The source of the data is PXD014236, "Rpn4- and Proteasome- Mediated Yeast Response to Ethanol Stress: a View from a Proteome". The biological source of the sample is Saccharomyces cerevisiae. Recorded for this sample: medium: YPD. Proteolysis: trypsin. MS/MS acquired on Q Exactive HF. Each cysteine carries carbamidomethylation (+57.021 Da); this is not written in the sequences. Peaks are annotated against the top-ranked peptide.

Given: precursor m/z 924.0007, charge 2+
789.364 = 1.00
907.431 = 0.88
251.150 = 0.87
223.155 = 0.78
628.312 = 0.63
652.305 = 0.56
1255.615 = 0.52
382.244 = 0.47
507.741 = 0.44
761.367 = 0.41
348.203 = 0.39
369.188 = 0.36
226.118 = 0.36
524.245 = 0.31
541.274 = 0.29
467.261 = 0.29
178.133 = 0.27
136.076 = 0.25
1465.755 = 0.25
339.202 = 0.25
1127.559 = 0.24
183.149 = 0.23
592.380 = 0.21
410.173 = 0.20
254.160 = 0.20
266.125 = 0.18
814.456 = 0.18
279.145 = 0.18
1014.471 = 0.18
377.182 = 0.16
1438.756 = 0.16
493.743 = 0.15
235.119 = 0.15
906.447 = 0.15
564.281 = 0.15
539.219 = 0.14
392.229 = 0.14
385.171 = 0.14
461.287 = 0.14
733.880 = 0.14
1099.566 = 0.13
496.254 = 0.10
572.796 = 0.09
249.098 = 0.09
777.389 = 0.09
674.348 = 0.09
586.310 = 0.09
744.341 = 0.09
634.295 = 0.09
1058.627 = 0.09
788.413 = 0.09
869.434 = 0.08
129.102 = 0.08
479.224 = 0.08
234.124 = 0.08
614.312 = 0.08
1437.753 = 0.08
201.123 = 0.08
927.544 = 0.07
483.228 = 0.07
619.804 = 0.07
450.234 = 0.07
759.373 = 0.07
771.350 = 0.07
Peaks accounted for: 382.244 = y3 | 592.380 = y5 | 1058.627 = y9 | 788.413 = y13++ | 524.245 = b5 | 652.305 = b6 | 789.364 = b7 | 1014.471 = b9 | 507.741 = b9++ | 1127.559 = b10 | 564.281 = b10++ | 1255.615 = b11 | 628.312 = b11++ | 1465.755 = b13 | 634.295 = b6-H2O | 771.350 = b7-H2O | 619.804 = b11-NH3++ | 496.254 = a5 | 761.367 = a7 | 1099.566 = a10 | 1437.753 = a13 | 339.202 = internal PQL | 348.203 = internal PIH | 461.287 = internal PIHI | 467.261 = internal PQLQ
Likeliest peptide: LASDHQHPQLQPIHIL, probability 98%
Mods: none
Formula: C83H131N25O23
Monoisotopic mass: 1845.9850 Da
Precursor error: +1.0 ppm
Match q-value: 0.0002
Measured neutral mass: 1845.987 Da
Residues whose order the peaks leave open: L1-S3, D4-H5, P8-Q9, P12-I13, H14-L16